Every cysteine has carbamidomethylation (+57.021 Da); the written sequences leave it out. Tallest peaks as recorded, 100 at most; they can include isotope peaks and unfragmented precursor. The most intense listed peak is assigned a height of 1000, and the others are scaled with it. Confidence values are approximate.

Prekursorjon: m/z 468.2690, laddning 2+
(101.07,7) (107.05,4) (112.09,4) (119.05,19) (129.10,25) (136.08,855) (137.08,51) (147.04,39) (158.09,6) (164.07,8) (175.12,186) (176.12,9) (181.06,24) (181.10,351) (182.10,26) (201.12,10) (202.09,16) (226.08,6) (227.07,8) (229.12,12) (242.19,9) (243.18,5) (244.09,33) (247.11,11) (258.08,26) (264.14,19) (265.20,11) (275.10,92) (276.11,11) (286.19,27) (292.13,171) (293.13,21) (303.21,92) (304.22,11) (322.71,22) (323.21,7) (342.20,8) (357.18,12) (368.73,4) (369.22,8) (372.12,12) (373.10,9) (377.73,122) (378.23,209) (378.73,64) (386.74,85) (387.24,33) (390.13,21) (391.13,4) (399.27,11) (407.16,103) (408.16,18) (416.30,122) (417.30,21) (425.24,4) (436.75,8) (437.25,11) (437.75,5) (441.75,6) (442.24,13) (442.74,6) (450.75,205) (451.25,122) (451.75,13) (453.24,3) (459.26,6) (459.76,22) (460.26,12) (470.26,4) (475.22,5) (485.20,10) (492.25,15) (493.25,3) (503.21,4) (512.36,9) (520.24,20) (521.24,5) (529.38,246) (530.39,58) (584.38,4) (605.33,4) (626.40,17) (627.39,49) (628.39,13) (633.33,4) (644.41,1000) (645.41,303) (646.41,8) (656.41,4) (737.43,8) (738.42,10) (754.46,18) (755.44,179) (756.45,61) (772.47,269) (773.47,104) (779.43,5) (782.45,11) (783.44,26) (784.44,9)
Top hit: YQDLIKR
Confidence: firm, 99%
Could also be: -
Modifications: none
Molecular formula: C42H70N12O12
Intensity explained: 82%
Bond coverage: 6 of 6
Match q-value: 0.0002
Protein match: Small ribosomal subunit protein uS15 (rpsO, Q9KU77)
Measured neutral mass: 934.523 Da
Fragment matches: 101.07: imm(Q), 112.09: imm(R-NH3), 136.08: imm(Y), 137.08: imm(Y) isotope, 158.09: y1-NH3, 175.12: y1, 176.12: y1 isotope, 201.12: internal DL-CO, 229.12: internal DL, 242.19: internal IK, 244.09: internal QD, 264.14: a2, 265.20: y4++, 275.10: b2-NH3, 276.11: b2-NH3 isotope, 286.19: y2-NH3, 292.13: b2, 293.13: b2 isotope, 303.21: y2, 304.22: y2 isotope, 322.71: y5++, 323.21: y5++ isotope, 342.20: internal DLI, 357.18: internal QDL, 377.73: y6-H2O++, 378.23: y6-NH3++, 378.73: y6-NH3++ isotope, 386.74: y6++, 387.24: y6++ isotope, 390.13: b3-NH3, 391.13: b3-NH3 isotope, 399.27: y3-NH3, 407.16: b3, 408.16: b3 isotope, 416.30: y3, 417.30: y3 isotope, 459.26: p-H2O++, 459.76: p-NH3++, 460.26: p-NH3++ isotope, 470.26: internal QDLI, 492.25: a4, 493.25: a4 isotope, 503.21: b4-NH3, 512.36: y4-NH3, 520.24: b4, 521.24: b4 isotope, 529.38: y4, 530.39: y4 isotope, 605.33: a5, 626.40: y5-H2O, 627.39: y5-NH3, 628.39: y5-NH3 isotope, 633.33: b5, 644.41: y5, 645.41: y5 isotope, 646.41: y5 2nd isotope, 754.46: y6-H2O, 755.44: y6-NH3, 756.45: y6-NH3 isotope, 772.47: y6, 773.47: y6 isotope

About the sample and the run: Organism(s): Vibrio cholerae O1 biovar El Tor str. N16961. Conditions of this sample: strain: N16961; material: membrane fraction; fraction: gel band 10. Proteolysis was carried out with trypsin. Spectra from Orbitrap Fusion Lumos.